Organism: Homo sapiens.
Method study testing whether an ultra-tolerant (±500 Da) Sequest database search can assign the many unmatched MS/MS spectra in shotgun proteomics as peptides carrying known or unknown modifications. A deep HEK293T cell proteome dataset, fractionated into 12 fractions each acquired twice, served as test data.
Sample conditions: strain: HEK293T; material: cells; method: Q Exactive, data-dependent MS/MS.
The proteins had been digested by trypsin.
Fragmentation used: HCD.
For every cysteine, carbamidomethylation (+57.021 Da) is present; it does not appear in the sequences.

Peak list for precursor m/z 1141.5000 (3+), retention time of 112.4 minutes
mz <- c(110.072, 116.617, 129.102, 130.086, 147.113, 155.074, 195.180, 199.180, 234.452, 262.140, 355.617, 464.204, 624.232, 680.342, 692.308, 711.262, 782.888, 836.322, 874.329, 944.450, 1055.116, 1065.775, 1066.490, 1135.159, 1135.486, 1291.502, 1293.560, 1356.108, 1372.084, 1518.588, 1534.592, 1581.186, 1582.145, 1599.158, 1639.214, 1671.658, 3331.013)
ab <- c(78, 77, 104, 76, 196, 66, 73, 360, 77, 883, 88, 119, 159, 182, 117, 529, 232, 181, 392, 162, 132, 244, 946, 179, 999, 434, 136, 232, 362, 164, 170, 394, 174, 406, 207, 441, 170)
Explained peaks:
147.113,y1 +K
262.140,y2 +D
464.204,y4 +SD
624.232,y5 +C
711.262,y6 +S
874.329,y7 +Y
1291.502,y11
1534.592,y13 +QD
1671.658,y14 +H
836.322,y14++
1065.775,y27+++
680.342,b7
782.888,b14++
944.450,b16++ +WH
1356.108,b23++
129.102,y1-H2O
130.086,y1-NH3
199.180,a2
1135.159,p-H2O+++
1135.486,p-NH3+++
110.072,Imm-H
Possible sequences:
  LISGGHDNRVNCIQWHQDSGCLYSCSDDK with an M+1 precursor	fairly confident
PTMs: only the fixed ones; Share of listed intensity explained: 64%; Protein match: WD repeat-containing protein 43 (WDR43, Q15061); Residues: 120-148; Residues whose order the peaks leave open: S3-D7, N8-Q14, Q17-D18, S19-L22, S26-D27